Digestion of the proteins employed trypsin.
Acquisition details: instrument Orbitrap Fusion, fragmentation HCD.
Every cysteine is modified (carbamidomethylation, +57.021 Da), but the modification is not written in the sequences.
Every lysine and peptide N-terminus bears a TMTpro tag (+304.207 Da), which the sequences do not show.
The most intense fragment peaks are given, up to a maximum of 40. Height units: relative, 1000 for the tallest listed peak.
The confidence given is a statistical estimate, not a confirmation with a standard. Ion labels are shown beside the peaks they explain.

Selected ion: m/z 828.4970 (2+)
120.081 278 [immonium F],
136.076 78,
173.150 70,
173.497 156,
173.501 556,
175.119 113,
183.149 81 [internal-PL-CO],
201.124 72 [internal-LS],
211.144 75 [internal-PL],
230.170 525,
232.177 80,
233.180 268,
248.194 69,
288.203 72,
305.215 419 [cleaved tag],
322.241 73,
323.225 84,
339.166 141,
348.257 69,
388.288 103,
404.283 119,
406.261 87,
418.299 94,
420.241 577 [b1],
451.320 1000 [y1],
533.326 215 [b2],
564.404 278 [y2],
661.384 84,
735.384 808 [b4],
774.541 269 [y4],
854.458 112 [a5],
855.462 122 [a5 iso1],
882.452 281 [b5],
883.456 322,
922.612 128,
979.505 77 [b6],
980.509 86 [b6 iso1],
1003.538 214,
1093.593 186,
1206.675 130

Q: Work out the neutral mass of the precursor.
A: Using (m/z − 1.00728) × 2, the mass is 1654.979 Da.

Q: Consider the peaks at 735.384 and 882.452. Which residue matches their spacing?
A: Spacing 147.068 -> phenylalanine (F), residue mass 147.068.

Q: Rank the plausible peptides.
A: DLSDFPLIK (prob. 99%)